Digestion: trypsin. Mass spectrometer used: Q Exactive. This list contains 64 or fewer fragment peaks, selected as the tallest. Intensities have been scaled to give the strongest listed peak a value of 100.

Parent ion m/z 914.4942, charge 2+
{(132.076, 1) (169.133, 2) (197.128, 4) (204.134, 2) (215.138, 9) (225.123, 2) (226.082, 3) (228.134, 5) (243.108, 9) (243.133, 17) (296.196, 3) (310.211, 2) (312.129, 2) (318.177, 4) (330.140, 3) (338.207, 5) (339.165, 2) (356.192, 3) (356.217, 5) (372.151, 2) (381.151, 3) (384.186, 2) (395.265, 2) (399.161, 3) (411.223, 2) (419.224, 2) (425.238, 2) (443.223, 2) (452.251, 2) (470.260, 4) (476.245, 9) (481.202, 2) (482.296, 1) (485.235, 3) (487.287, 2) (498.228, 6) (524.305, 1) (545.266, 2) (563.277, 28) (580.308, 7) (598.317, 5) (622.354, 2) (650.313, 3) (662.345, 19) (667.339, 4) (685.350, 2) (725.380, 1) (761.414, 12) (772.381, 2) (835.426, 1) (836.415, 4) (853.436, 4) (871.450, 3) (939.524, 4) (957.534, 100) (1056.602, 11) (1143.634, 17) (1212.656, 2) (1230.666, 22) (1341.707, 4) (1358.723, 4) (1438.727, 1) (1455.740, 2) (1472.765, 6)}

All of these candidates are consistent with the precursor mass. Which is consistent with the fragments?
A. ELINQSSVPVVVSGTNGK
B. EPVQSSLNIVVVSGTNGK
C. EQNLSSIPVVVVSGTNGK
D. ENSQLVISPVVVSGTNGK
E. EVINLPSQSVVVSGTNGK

ELINQSSVPVVVSGTNGK, option A. Tally of matched b and y ions: 20 for A, 8 for B, 11 for C, 9 for D and 7 for E.

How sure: 0.99
Assignments:
  169.133 internal-VP-CO
  197.128 internal-VP
  204.134 y2
  215.138 a2
  225.123 b2-H2O
  228.134 internal-IN
  243.108 internal-NQ
  243.133 b2
  296.196 internal-VPV
  312.129 internal-NQS-H2O
  318.177 y3
  330.140 internal-NQS
  338.207 b3-H2O
  356.192 internal-INQ
  356.217 b3
  395.265 internal-VPVV
  419.224 y4
  443.223 internal-INQS
  452.251 b4-H2O
  470.260 b4
  476.245 y5
  482.296 internal-PVVVS
  545.266 y6-H2O
  563.277 y6
  580.308 b5-H2O
  598.317 b5
  662.345 y7
  667.339 b6-H2O
  685.350 b6
  761.414 y8
  772.381 b7
  853.436 b8-H2O
  871.450 b8
  939.524 y10-H2O
  957.534 y10
  1056.602 y11
  1143.634 y12
  1212.656 y13-H2O
  1230.666 y13
  1341.707 y14-NH3
  1358.723 y14
  1455.740 y15-NH3
  1472.765 y15